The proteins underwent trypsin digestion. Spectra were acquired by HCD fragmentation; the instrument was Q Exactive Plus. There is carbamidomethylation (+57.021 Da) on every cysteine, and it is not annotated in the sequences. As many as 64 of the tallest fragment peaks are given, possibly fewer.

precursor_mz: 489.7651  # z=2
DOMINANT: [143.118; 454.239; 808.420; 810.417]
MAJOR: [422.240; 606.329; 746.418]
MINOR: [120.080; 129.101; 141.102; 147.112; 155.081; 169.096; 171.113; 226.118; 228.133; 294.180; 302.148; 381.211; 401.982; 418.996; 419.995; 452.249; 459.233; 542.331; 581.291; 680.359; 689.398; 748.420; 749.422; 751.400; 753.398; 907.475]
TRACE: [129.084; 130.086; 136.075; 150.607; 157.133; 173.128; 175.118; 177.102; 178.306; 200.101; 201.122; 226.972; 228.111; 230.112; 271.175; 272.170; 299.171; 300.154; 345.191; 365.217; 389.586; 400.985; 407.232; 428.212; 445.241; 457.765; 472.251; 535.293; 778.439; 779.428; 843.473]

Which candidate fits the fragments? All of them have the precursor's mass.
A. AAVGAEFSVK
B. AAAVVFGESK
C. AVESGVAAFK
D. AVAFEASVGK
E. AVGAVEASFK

The answer is E, AVGAVEASFK. Counting the matched b and y ions gives 4 for A, 2 for B, 7 for C, 4 for D and 12 for E.

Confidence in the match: secure, 99%
Fragment matches: 120.08 (F immonium), 129.10 (y1-H2O+), 130.09 (y1-NH3+), 143.12 (a2+), 147.11 (y1+), 171.11 (b2+), 228.13 (b3+), 271.18 (a4+), 294.18 (y2+), 299.17 (b4+), 300.15 (int AVE), 381.21 (y3+), 445.24 (y9-H2O++), 452.25 (y4+), 581.29 (y5+), 680.36 (y6+), 751.40 (y7+), 808.42 (y8+), 907.48 (y9+)